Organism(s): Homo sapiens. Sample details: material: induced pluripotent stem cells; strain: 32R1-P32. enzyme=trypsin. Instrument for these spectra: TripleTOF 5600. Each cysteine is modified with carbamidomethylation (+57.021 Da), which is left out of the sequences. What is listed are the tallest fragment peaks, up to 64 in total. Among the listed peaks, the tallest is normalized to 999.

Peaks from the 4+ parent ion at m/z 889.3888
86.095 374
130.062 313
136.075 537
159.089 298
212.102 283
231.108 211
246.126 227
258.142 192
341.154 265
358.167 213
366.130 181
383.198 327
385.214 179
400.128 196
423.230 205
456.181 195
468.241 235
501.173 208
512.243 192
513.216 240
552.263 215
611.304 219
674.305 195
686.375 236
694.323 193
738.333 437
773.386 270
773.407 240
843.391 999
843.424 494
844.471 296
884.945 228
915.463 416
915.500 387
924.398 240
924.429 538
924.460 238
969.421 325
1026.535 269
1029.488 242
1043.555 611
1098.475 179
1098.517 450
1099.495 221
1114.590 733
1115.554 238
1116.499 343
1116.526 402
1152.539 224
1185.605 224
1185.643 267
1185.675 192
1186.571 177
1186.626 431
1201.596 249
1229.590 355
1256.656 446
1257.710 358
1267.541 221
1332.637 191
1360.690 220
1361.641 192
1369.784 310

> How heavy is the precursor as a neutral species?
The m/z less the proton mass (1.00728), all multiplied by 4, is 3553.526 Da.

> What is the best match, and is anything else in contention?
#1 RVETNQDWSLMCPNECPGLDEVWGEEFEK | confident, 99%

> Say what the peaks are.
423.230 y3+; 552.263 y4+; 341.154 y5++; 738.333 y6+; 924.398 y7+; 512.243 y8++; 1152.539 y9+; 1267.541 y10+; 969.421 y16++; 385.214 b3+; 843.391 b7+; 1029.488 b8+; 1116.499 b9+; 1229.590 b10+; 258.142 y2-H2O+; 1098.517 b9-H2O+; 1099.495 b9-NH3+; 1201.596 a10+; 501.173 internal CPNE; 611.304 internal PGLDEV; 86.095 Imm-L/I; 159.089 Imm-W

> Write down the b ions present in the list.
b3, b7, b8, b9 and b10.

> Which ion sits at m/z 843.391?
The peak at m/z 843.391 belongs to b7+, i.e. the first 7 residues (RVETNQD), charge 1+.